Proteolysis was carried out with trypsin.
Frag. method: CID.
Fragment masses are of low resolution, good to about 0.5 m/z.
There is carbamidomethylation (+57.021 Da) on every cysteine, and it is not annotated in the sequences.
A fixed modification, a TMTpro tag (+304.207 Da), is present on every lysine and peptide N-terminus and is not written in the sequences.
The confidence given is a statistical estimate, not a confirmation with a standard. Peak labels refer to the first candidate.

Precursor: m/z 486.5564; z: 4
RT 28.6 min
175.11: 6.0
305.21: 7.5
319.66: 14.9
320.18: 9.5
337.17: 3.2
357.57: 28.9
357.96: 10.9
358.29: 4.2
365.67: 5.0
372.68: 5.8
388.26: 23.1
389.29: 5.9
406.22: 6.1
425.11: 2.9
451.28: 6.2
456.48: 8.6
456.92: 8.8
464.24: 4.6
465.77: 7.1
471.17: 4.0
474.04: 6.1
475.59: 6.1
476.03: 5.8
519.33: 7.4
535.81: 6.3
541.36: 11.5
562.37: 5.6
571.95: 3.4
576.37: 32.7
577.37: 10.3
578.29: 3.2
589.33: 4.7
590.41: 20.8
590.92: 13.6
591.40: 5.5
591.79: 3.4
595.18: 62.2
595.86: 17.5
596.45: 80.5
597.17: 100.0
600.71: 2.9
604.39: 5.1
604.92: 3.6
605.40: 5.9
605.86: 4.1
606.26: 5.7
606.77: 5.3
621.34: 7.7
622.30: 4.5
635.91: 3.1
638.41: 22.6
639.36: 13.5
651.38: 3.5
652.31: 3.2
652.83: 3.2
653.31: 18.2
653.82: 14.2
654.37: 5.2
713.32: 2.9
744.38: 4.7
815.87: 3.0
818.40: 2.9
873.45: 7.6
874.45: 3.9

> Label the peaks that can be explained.
175.11 -> y1+; 541.36 -> y4+; 638.41 -> y5+; 319.66 -> y5++; 535.81 -> y6++; 357.57 -> y6+++; 635.91 -> y8++; 456.92 -> y9+++; 406.22 -> b1+; 519.33 -> b2+; 576.37 -> b3+; 744.38 -> b5+; 873.45 -> b6+; 653.31 -> b7++; 590.41 -> b11+++; 621.34 -> y5-NH3+; 577.37 -> b3+ M+1; 874.45 -> b6+ M+1

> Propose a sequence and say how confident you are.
{"TLGPAEKPPLRR": "confident"}

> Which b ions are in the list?
b1, b2, b3, b5, b6, b7 and b11.